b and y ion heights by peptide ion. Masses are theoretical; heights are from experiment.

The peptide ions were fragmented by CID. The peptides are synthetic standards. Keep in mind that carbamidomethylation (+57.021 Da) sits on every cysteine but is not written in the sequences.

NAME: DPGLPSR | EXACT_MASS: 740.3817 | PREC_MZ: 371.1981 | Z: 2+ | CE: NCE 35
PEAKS
- 359.204:10000 "y3"
- 383.193:4700 "b4"
- 529.309:2300 "y5"
- 313.685:2000 "y6++"
- 270.108:1899 "b3"
- 213.087:1100 "b2"
- 472.288:500 "y4"

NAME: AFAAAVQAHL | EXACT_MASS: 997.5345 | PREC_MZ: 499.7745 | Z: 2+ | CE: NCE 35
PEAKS
- 780.436:10000 "y8"
- 567.325:8198 "y5"
- 638.362:7598 "y6"
- 709.399:6602 "y7"
- 432.224:5698 "b5"
- 468.257:5698 "y4"
- 531.293:4600 "b6"
- 219.113:4099 "b2"
- 290.150:4099 "b3"
- 434.227:3999 "b9++"
- 361.187:3201 "b4"
- 390.722:2600 "y8++"
- 340.198:2100 "y3"
- 464.256:1300 "y9++"
- 659.351:1300 "b7"
- 730.388:900 "b8"
- 269.161:800 "y2"
- 867.447:700 "b9"
- 284.166:200 "y5++"
- 355.203:200 "y7++"
- 319.685:100 "y6++"

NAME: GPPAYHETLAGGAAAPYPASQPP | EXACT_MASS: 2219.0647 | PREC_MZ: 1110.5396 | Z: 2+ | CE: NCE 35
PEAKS
- 1004.482:10000 "b21++"
- 1364.659:7100 "b15"
- 1293.622:3601 "b14"
- 856.420:3401 "y8"
- 1053.008:3301 "b22++"
- 1624.775:3301 "b17"
- 927.457:2100 "y9"
- 596.304:1600 "y6"
- 1037.505:1600 "b10"
- 1222.585:1500 "b13"
- 966.468:1000 "b9"
- 1183.574:1000 "y13"
- 998.494:700 "y10"
- 1151.548:600 "b12"
- 1033.503:500 "y21++"
- 1254.611:500 "y14"
- 1069.531:400 "y11"
- 1094.526:400 "b11"
- 1879.897:400 "b20"
- 853.384:300 "b8"
- 896.936:300 "b19++"
- 1461.712:300 "b16"
- 759.367:200 "y7"
- 1082.029:200 "y22++"
- 1367.695:200 "y15"
- 1792.865:200 "b19"
- 752.336:100 "b7"
- 812.891:100 "b17++"
- 1468.743:100 "y16"
- 1721.828:100 "b18"